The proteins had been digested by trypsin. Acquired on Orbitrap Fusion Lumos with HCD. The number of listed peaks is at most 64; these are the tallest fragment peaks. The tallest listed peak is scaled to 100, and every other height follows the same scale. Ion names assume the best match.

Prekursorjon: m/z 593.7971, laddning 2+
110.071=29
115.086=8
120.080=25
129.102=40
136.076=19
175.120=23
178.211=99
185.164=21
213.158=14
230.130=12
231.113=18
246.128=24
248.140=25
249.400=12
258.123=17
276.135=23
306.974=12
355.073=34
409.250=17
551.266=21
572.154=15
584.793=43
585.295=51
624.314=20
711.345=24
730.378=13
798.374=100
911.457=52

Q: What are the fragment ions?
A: 175.120 (y1 +R), 624.314 (y5), 711.345 (y6 +S), 798.374 (y7 +S), 911.457 (y8 +I), 276.135 (b2 +QF), 258.123 (b2-H2O), 248.140 (a2), 584.793 (prec-H2O++), 120.080 (imm. F), 136.076 (imm. Y), 585.295 (prec-H2O++ isotope)

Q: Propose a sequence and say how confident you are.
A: QFISSTAYNR
P(correct): 0.99
Alternative assignments: none found